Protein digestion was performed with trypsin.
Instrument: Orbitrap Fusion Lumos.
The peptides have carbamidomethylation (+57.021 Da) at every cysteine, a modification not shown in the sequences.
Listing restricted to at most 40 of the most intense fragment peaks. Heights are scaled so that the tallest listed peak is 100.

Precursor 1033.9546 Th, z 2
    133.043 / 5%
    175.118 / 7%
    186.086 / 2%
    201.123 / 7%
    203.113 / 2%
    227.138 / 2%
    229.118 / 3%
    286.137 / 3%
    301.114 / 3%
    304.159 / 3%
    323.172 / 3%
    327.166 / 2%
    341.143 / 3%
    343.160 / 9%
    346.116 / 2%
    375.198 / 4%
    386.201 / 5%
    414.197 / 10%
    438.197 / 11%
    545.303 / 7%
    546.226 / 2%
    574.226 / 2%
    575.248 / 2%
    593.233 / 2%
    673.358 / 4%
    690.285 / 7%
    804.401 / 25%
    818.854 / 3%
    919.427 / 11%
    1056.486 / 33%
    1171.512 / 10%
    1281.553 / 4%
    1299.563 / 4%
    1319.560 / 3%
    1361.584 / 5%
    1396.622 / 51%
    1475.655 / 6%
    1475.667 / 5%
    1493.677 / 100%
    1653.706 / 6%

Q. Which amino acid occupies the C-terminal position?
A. Arginine, symbol R.

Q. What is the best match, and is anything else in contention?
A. DLGGACPPQDHDMQGLAER
Assignment confidence: high, 99%

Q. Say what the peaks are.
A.
y13: 1493.68
y12: 1396.62
y9: 1056.49
y7: 804.40
y8: 919.43
int PPQD: 438.20
y10: 1171.51
b5: 414.20
b4: 343.16
a2: 201.12
int PPQDHD: 690.29
y5: 545.30
y1: 175.12
y14: 1653.71
immonium C(cam): 133.04
y13-H2O: 1475.67
a5: 386.20
y11-H2O: 1281.55
y6: 673.36
y11: 1299.56
y3: 375.20
b2: 229.12
b3: 286.14
int PQD: 341.14
int PPQ: 323.17
y2: 304.16
int GGAC: 346.12
int QG: 186.09
int PQDHD: 593.23
b6: 574.23

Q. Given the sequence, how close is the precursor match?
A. The deviation from the calculated m/z of 1033.9546 is 0.0 ppm.